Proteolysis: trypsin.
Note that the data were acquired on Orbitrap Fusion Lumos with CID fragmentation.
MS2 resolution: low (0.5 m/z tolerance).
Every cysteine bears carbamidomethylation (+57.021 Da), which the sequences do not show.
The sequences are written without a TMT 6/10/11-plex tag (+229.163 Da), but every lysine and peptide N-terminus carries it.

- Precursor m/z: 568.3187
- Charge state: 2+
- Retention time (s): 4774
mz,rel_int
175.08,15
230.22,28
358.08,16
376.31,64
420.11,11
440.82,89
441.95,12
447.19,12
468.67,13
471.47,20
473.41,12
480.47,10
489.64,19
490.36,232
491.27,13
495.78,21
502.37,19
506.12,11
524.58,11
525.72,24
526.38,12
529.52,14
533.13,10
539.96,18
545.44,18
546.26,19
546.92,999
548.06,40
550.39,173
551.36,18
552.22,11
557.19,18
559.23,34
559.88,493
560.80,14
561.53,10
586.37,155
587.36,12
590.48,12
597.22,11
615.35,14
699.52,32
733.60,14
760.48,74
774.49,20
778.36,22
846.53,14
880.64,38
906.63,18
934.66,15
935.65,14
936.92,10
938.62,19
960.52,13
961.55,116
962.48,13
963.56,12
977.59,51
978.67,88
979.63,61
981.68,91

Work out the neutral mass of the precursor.
Multiplying (m/z − 1.00728) by 2 gives a neutral mass of 1134.623 Da.

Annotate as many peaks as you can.
550.39 y(4), 778.36 y(6) +LD, 586.37 b(3) +QLD, 699.52 b(4) +I, 961.55 b(6) +FD, 760.48 y(6)-H2O, 559.23 precursor-H2O++, 551.36 y(4) isotope, 587.36 b(3) isotope, 962.48 b(6) isotope

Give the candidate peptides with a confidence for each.
#1 QLDIFDR | 0.98

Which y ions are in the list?
y4 and y6.